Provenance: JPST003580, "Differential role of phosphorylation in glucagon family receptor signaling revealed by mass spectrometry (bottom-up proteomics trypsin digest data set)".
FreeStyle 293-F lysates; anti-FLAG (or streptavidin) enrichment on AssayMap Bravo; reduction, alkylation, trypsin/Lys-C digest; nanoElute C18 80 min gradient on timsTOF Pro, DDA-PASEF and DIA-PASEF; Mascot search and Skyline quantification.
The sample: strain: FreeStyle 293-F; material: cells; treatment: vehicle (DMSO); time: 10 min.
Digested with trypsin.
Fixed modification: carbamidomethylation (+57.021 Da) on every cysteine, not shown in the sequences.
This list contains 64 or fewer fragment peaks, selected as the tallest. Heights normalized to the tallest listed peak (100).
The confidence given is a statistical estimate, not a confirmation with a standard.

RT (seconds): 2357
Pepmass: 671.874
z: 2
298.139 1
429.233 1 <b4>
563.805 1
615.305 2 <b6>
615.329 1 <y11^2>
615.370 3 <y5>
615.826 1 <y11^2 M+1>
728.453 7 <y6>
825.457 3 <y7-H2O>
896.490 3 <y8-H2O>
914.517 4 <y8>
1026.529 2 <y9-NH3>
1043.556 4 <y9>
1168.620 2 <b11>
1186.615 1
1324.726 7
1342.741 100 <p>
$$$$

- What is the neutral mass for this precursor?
  The expression (m/z − 1.00728) × 2 evaluates to 1341.733 Da.

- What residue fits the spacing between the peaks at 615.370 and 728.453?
  With a residue mass of 113.084, leucine or isoleucine (L/I) matches the gap of 113.083.

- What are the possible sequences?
  LSVEADINGLRR (confidence 0.99)

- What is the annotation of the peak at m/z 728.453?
  The peak at m/z 728.453 is assigned to y6, which represents the last 6 residues (INGLRR), charge 1+.

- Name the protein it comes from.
  Keratin, type I cytoskeletal 17 (KRT17, Q04695), residues 181 to 192.